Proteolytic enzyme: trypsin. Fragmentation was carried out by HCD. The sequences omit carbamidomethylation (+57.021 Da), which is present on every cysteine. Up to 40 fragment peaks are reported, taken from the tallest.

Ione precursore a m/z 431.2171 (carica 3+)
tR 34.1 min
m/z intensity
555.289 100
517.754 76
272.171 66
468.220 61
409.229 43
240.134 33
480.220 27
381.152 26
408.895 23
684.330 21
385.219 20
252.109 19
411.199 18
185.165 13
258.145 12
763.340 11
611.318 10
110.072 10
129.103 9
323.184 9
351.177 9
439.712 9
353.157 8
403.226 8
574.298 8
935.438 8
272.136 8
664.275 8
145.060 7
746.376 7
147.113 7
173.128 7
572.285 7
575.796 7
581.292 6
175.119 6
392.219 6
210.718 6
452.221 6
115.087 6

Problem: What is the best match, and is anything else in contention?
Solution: GSIVGGHEPGEPR
ID confidence: 0.99
Lower-ranked matches: none found

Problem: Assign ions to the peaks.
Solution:
110.072 immonium H
145.060 b2
175.119 y1
240.134 b3-18
252.109 internal GGH
258.145 b3
272.171 y2
351.177 internal VGGH
381.152 internal GGHE
411.199 y7(2+)
439.712 y8(2+)
468.220 y9(2+)
517.754 y10(2+)
555.289 y5
574.298 y11(2+)
684.330 y6
935.438 y9

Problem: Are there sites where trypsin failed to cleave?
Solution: No, none.